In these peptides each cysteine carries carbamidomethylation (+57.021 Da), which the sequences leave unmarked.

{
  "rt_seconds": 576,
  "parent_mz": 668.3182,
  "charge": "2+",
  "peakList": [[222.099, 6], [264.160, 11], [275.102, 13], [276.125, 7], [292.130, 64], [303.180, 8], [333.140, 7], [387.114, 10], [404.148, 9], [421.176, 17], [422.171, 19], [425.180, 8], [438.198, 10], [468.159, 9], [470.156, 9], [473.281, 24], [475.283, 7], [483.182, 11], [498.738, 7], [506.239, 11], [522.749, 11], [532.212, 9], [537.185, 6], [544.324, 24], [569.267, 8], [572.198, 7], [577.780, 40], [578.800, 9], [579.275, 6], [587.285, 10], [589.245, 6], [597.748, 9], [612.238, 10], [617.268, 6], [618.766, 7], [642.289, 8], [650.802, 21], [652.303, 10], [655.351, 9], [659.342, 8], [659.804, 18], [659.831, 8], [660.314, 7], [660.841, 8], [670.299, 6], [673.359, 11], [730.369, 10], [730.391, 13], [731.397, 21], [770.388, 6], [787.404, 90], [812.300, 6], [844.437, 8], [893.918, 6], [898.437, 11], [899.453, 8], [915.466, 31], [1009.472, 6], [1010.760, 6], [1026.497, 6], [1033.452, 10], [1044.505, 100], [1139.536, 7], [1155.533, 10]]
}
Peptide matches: unknown

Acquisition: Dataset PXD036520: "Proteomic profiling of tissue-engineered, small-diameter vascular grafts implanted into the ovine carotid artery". This one is from Ovis aries. The enzyme used for digestion was trypsin. Instrument of acquisition: timsTOF Pro.